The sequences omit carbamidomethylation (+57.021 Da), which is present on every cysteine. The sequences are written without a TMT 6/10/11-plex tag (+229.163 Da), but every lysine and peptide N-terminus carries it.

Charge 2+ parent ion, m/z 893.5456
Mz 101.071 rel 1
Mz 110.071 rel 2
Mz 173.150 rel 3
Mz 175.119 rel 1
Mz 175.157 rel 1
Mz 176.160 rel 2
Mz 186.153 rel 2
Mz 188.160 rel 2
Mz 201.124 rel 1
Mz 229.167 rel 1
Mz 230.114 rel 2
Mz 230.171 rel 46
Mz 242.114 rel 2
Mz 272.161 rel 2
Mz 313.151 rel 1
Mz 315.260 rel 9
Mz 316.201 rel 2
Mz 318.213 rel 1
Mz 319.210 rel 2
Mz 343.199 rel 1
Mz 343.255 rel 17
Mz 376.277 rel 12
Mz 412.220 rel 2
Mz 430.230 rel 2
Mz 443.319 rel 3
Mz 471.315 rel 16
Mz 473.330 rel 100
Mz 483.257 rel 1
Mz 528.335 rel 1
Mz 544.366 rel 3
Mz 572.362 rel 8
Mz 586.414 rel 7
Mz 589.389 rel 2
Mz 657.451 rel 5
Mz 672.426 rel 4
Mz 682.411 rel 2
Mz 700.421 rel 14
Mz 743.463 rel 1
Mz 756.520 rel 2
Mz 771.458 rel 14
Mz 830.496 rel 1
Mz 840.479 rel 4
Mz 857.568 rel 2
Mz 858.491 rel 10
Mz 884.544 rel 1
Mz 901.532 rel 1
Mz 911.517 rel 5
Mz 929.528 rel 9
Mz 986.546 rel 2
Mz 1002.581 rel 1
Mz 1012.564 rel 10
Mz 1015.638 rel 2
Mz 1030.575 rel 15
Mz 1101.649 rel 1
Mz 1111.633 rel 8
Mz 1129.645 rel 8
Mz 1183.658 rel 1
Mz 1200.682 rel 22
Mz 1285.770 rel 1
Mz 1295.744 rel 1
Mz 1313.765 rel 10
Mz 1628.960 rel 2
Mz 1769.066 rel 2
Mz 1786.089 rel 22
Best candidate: LQTQASATVAIPK
Match probability: 99%
Mods: only the fixed ones
Molecular formula: C74[13C]8H142N18[15N]2O23
Precursor error: +0.0 ppm
Cleavages seen: 12 of 12
From protein: Vigilin (HDLBP, Q00341)
Species: Homo sapiens
Precursor neutral mass: 1785.077 Da
Order taken from the database: none
Annotated peaks: 101.071: Q immonium | 201.124: TV internal | 230.114: QT internal | 230.171: whole tag | 272.161: ATV internal | 315.260: a1 | 343.199: ATVA internal | 343.255: b1 | 376.277: y1 | 443.319: a2 | 471.315: b2 | 473.330: y2 | 544.366: a3 | 572.362: b3 | 586.414: y3 | 657.451: y4 | 672.426: a4 | 682.411: b4-H2O | 700.421: b4 | 743.463: a5 | 756.520: y5 | 771.458: b5 | 830.496: a6 | 840.479: b6-H2O | 857.568: y6 | 858.491: b6 | 884.544: precursor-H2O++ | 901.532: a7 | 911.517: b7-H2O | 929.528: b7 | 1002.581: a8 | 1012.564: b8-H2O | 1015.638: y8 | 1030.575: b8 | 1101.649: a9 | 1111.633: b9-H2O | 1129.645: b9 | 1183.658: b10-NH3 | 1200.682: b10 | 1285.770: a11 | 1295.744: b11-H2O | 1313.765: b11 | 1786.089: precursor

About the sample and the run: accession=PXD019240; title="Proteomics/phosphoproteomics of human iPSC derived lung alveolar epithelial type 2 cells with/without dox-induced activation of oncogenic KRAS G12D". The material is from Homo sapiens. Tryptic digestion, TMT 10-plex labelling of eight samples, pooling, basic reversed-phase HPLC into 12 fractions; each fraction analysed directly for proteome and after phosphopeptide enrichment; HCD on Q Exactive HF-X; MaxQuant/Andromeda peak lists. Sample details: strain: iPSC line with NKX2-1 GFP and SFTPC tdTomato reporters; material: iPSC-derived alveolar epithelial type 2 cells; genotype: doxycycline-inducible KRAS G12D in AAVS1; extract: whole proteome; tmt mix: doxycycline vs vehicle. Digestion: trypsin. The instrument was Q Exactive HF-X. Multiply charged fragments may be listed at their singly charged m/z, since the data were charge-deconvoluted.